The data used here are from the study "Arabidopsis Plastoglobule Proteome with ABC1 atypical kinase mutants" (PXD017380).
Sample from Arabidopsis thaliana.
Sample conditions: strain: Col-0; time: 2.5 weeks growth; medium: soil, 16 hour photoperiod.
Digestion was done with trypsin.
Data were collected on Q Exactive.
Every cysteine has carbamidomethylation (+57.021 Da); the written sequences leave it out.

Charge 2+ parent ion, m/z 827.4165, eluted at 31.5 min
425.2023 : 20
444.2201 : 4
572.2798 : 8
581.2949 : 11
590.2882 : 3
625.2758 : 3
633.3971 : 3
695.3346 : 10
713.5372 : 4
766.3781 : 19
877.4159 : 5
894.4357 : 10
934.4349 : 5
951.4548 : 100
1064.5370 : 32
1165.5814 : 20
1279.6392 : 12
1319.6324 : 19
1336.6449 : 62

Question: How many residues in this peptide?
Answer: 16 residues.

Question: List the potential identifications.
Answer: AFVGNTIGQANGVYDK
Confidence: 0.99

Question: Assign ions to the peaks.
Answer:
425.2023  y3
572.2798  b6-H2O
581.2949  y5
590.2882  b6
695.3346  y6
766.3781  y7
877.4159  y8-NH3
894.4357  y8
934.4349  y9-NH3
951.4548  y9
1064.5370  y10
1165.5814  y11
1279.6392  y12
1319.6324  y13-NH3
1336.6449  y13

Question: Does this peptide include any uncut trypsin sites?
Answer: Missed cleavages: none.

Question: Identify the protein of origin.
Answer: Thylakoid lumenal 17.4 kDa protein, chloroplastic (TL17, P81760), residues 95 to 110; it is shared, with other genes numbering 3.

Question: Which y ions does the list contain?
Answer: y3, y5, y6, y7, y8, y9, y10, y11, y12 and y13.

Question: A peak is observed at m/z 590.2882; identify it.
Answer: The ion at m/z 590.2882 is b6, corresponding to the first 6 residues (AFVGNT), charge 1+.